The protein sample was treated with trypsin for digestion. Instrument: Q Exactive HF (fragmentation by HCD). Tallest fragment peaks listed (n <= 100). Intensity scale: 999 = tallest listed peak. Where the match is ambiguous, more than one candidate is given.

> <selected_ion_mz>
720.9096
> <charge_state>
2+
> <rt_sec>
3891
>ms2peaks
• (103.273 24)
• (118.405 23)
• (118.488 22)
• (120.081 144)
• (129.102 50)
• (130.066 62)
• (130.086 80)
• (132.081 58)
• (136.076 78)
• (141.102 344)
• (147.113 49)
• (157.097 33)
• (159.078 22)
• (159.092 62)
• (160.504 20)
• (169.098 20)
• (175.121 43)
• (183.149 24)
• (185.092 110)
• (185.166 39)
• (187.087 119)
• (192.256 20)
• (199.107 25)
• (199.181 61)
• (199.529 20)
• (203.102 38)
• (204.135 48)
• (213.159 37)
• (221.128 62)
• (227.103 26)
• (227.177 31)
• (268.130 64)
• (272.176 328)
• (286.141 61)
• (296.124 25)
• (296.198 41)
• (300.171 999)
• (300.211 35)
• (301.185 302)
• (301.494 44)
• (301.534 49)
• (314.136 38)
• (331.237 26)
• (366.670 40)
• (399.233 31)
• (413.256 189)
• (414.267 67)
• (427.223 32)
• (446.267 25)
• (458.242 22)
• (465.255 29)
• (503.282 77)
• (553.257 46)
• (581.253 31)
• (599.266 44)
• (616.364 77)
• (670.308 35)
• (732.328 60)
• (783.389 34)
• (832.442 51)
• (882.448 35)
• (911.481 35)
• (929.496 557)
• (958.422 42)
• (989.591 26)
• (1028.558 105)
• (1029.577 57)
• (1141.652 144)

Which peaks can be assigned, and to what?
129.102 is y1-H2O; 130.086 is y1-NH3; 147.113 is y1; 157.097 is internal PS-CO; 159.092 is imm(W); 185.092 is internal PS; 185.166 is internal IV-CO; 213.159 is internal IV; 272.176 is a2; 286.141 is internal IGD; 296.124 is internal PSE-H2O; 300.171 is b2; 314.136 is internal PSE; 331.237 is y3; 413.256 is b3; 427.223 is internal PSEI; 446.267 is y4; 465.255 is y9++; 503.282 is y5; 599.266 is internal PSEIGD; 616.364 is y6; 832.442 is y8; 911.481 is y9-H2O; 929.496 is y9; 1028.558 is y10; 1141.652 is y11

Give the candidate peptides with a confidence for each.
LWIVPSEIGDALK (99%)

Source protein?
SPFH/Band 7/PHB domain protein (OGH68_07795, A0ABY6I319), residues 268 to 280.

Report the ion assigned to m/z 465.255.
m/z 465.255 is due to y9++, that is, the last 9 residues (PSEIGDALK), charge 2+.

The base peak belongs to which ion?
Ion b2 is the peak at m/z 300.171: the first 2 residues (LW), charge 1+.

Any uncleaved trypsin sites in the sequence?
Zero missed sites.